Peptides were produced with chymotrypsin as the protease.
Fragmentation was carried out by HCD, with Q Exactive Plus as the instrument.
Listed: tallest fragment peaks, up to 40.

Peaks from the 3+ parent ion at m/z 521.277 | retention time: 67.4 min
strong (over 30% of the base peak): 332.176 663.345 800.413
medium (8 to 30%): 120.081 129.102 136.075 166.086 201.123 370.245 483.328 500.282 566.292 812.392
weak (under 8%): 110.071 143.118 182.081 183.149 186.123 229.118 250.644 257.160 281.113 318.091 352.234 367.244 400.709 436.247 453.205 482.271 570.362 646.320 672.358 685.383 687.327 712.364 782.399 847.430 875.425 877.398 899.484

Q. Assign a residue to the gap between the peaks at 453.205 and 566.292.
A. Subtraction gives 113.087, which matches the residue mass of leucine or isoleucine (L/I) (113.084).

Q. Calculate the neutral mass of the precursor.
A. Using (m/z − 1.00728) × 3, the mass is 1560.809 Da.

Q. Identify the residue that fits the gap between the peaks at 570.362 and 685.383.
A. A gap of 115.021 fits aspartate (D), residue mass 115.027.

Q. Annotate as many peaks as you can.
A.
* 182.081 = y1 +Y
* 453.205 = y3 +RD
* 566.292 = y4 +I
* 663.345 = y5 +P
* 332.176 = y5(2+)
* 257.160 = b3 +AGK
* 370.245 = b4 +I
* 483.328 = b5 +L
* 570.362 = b6 +S
* 685.383 = b7 +D
* 800.413 = b8 +D
* 400.709 = b8(2+)
* 899.484 = b9 +V
* 646.320 = y5-NH3
* 120.081 = b3-H2O(2+)
* 352.234 = b4-H2O
* 782.399 = b8-H2O
* 186.123 = int. GK
* 201.123 = int. LS
* 318.091 = int. SDD
* 367.244 = int. PIR
* 482.271 = int. PIRD
* 136.075 = imm. Y

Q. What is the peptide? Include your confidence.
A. AGKILSDDVPIRDY (99%)

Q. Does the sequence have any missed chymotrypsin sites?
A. 1: after L5.